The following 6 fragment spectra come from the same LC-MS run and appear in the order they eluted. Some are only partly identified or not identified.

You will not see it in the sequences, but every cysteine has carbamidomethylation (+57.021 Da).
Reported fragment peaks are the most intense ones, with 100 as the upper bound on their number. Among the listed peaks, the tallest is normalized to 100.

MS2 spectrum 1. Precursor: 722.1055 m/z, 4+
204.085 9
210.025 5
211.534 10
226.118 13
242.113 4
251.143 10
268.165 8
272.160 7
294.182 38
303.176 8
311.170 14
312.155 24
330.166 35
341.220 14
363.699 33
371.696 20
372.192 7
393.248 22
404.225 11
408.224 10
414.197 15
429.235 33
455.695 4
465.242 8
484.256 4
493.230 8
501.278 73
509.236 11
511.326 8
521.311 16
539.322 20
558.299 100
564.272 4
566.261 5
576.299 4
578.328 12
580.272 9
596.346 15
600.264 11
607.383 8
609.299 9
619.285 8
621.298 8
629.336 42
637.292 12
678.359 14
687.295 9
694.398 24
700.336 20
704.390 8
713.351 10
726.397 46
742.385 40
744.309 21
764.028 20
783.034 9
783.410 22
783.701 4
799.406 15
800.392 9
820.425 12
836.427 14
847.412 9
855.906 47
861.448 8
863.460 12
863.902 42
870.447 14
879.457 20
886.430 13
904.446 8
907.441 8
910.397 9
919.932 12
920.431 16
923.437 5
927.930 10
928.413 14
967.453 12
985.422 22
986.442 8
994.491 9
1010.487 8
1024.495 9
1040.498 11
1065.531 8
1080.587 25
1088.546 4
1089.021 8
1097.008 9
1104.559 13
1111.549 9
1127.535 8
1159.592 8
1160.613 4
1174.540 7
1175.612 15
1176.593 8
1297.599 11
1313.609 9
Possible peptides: {"GLTGPIGP[Oxidation]P[Oxidation]GPAGAP[Oxidation]GDKGESGPSGPAGPTGAR": 0.35, "GLTGPIGPP[Oxidation]GP[Oxidation]AGAP[Oxidation]GDKGESGPSGPAGPTGAR": 0.15, "GLTGPIGP[Oxidation]P[Oxidation]GPAGAPGDKGESGPSGP[Oxidation]AGPTGAR": 0.10}
Localization is not certain.
Marked peaks, taking the likeliest candidate:
226.118 int(GPA)
242.113 int(GAP[Oxidation])
251.143 y5++
268.165 int(GPI)
272.160 b3
303.176 y3
311.170 b4-H2O
363.699 y8++
404.225 y4
408.224 b5-H2O
414.197 int(P[Oxidation]GDK)
484.256 y11++
501.278 y5
509.236 int(P[Oxidation]P[Oxidation]GPAG)
511.326 a6
521.311 b6-H2O
539.322 b6
558.299 y6
578.328 b7-H2O
596.346 b7
600.264 int(P[Oxidation]GDKGE)
629.336 y7
713.351 y16++
726.397 y8
764.028 y26+++
783.034 y27+++
783.410 y9
855.906 y19++
861.448 b10-H2O
870.447 y10
879.457 b10
919.932 y21++
920.431 y21++ isotope
1089.021 y25++
1104.559 b13
1111.549 y13
1175.612 b14
1297.599 y15

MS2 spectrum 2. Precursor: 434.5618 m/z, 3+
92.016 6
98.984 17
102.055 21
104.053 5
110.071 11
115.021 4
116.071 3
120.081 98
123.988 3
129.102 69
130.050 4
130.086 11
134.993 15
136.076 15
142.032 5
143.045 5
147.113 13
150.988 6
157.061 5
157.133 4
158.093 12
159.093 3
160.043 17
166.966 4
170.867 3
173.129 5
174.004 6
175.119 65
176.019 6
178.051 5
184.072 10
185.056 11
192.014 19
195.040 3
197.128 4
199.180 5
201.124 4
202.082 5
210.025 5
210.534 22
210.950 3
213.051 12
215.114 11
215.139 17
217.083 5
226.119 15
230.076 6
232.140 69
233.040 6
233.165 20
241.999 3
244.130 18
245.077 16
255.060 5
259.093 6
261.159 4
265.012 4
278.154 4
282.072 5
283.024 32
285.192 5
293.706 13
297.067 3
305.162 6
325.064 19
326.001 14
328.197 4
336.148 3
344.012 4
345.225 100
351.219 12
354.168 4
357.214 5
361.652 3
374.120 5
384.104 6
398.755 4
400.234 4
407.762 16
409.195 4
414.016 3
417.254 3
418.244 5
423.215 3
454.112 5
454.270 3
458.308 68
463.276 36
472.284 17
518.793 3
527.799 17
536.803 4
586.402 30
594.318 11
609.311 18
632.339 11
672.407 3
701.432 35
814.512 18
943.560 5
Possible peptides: {"NDEELN[Deamidated]KLLGR": 0.99}
Cleavages seen: 10 of 10
Marked peaks:
102.055 immonium E
158.093 y1-NH3
175.119 y1
202.082 a2
213.051 b2-NH3
215.114 y2-NH3
217.083 int(DE-CO)
230.076 b2
232.140 y2
244.130 int(N[Deamidated]K)
245.077 int(DE)
259.093 int(EE)
285.192 y5-NH3++
293.706 y5++
328.197 y3-NH3
345.225 y3
351.219 y6++
357.214 int(LN[Deamidated]K)
374.120 int(DEE)
407.762 y7++
458.308 y4
463.276 y8-H2O++
472.284 y8++
527.799 y9-H2O++
536.803 y9++
586.402 y5
594.318 y10++
701.432 y6
814.512 y7
943.560 y8

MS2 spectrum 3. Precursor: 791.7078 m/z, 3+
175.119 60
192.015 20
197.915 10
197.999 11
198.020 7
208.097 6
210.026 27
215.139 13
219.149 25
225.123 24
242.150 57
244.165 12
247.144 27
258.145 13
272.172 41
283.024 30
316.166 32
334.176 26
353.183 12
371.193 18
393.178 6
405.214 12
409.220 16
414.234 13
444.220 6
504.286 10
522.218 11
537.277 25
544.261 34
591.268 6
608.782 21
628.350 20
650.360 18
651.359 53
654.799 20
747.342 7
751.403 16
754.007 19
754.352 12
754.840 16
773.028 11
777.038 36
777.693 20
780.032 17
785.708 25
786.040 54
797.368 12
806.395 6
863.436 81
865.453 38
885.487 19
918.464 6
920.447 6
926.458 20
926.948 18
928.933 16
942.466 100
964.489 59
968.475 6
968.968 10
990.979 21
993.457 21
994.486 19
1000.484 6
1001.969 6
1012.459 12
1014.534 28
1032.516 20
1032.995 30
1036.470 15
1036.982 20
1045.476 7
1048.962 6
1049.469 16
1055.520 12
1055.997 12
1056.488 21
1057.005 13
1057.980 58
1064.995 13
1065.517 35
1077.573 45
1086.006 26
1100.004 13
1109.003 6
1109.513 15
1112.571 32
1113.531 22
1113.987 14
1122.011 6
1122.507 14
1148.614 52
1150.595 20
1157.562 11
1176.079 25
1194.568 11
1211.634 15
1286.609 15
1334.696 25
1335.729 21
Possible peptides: {"LQEEMLQREEAENTLQSFR + a sodium ion in place of a proton (+21.982 Da) (site open)": 0.90}
Marked peaks:
175.119 y1
225.123 b2-NH3
242.150 b2
353.183 b3-H2O
371.193 b3
409.220 y3
522.218 b4
537.277 y4
650.360 y5
654.799 b10++
751.403 y6
754.840 b12++
785.708 precursor-H2O+++
786.040 precursor-NH3+++
865.453 y7
926.458 y15++
993.457 y16-NH3++
994.486 y8
1001.969 y16++
1057.980 y17-NH3++
1065.517 y9
1100.004 b18++
1122.011 y18-NH3++
1122.507 y18-NH3++ isotope
1194.568 y10

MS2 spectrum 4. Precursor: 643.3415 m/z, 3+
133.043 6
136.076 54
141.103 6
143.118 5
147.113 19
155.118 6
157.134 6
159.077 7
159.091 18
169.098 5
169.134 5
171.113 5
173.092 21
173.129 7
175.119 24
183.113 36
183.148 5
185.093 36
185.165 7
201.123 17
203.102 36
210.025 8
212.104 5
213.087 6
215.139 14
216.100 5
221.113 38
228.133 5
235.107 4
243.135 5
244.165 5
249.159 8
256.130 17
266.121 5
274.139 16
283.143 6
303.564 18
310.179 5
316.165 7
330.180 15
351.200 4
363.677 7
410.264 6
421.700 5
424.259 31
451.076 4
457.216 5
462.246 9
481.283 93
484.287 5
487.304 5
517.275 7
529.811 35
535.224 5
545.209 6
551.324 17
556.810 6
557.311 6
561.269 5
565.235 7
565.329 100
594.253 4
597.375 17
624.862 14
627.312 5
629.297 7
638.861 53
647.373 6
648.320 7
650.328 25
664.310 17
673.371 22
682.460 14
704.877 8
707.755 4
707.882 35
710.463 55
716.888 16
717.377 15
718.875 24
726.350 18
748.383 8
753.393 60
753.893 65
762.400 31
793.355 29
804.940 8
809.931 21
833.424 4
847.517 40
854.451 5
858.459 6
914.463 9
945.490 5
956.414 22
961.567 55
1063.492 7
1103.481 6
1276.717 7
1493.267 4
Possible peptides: {"VRVELLHNPAFCSLATT": 0.99}
Cleavages seen: 11 of 16
Marked peaks:
133.043 immonium C(cam)
141.103 int(PA-CO)
169.098 int(PA)
173.092 int(AT)
173.129 int(SL-CO)
183.113 int(SL-H2O)
201.123 int(SL)
203.102 y2-H2O
212.104 int(NP)
215.139 int(EL-CO)
221.113 y2
243.135 int(EL)
274.139 y3-H2O
316.165 int(PAF)
424.259 b7++
462.246 int(LHNP)
481.283 b8++
484.287 b4
529.811 b9++
556.810 b10-NH3++
557.311 b10-NH3++ isotope
565.329 b10++
597.375 b5
638.861 b11++
682.460 a6
710.463 b6
718.875 b12++
753.393 b13-H2O++
753.893 b13-NH3++
762.400 b13++
809.931 b14-H2O++
847.517 b7
854.451 b15++
961.567 b8
1063.492 y10-H2O
1276.717 b11

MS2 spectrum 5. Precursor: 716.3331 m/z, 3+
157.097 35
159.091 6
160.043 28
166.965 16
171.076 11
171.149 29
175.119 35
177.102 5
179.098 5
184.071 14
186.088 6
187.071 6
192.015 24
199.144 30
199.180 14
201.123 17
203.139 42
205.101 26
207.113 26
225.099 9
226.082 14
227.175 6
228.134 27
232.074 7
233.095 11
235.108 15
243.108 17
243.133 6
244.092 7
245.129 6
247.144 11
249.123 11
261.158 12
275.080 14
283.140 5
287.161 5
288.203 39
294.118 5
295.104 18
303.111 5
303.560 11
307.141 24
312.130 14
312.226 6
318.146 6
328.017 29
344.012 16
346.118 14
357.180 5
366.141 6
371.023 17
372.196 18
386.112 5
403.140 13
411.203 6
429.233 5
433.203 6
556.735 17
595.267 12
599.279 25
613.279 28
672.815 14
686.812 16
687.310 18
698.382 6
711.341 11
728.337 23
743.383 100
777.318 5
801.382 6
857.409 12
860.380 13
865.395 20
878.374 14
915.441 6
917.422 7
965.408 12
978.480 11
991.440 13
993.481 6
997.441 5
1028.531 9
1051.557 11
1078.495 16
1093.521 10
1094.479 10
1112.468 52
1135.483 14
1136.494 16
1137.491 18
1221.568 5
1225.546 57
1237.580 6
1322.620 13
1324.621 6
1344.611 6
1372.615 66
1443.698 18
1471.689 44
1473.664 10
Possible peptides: {"FSTFDRDQDLFVQNCAAL": 0.90}
Cleavages seen: 7 of 17
Marked peaks:
203.139 y2
207.113 a2
235.108 b2
303.111 int(CAA)
318.146 b3-H2O
346.118 int(NCA)
357.180 int(QDL)
403.140 int(QNC)
556.735 b9++
613.279 b10++
686.812 b11++
687.310 b11++ isotope
997.441 b8
1112.468 b9
1225.546 b10
1372.615 b11
1443.698 a12
1471.689 b12

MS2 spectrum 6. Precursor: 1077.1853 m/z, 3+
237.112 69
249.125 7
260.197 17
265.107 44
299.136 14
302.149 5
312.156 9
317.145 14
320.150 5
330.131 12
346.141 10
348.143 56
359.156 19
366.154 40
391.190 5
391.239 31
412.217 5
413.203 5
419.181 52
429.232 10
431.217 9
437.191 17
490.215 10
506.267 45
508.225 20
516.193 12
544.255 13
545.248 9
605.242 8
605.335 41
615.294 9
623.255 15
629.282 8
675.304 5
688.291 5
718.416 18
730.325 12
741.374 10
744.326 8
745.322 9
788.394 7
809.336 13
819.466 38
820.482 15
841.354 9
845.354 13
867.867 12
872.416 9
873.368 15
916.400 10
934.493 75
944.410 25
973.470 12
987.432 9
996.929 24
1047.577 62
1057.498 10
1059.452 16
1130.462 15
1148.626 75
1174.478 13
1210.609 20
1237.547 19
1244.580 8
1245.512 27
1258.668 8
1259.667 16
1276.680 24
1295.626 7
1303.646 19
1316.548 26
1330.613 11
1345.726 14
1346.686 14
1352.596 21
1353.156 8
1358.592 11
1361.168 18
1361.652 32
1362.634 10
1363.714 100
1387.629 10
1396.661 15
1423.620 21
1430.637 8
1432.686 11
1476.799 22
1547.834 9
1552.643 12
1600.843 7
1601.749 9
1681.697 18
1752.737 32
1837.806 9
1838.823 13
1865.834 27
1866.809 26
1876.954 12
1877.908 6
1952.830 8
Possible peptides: no reliable match

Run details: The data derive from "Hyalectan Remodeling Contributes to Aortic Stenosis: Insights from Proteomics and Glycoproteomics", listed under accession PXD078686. Source species: Homo sapiens. Human aortic valve leaflets from heart transplant donors (controls) and from patients with calcific aortic valve disease, the latter split into noncalcified and calcified regions, were profiled by extracellular matrix proteomics to study hyalectan remodelling. This dataset holds the guanidine hydrochloride (core matrisome) extracts. Conditions of this sample: material: aortic valve leaflet; extract: 4 M guanidine hydrochloride extract (core matrisome), deglycosylated. Digested with trypsin. Note that the data were acquired on Q Exactive HF with HCD fragmentation.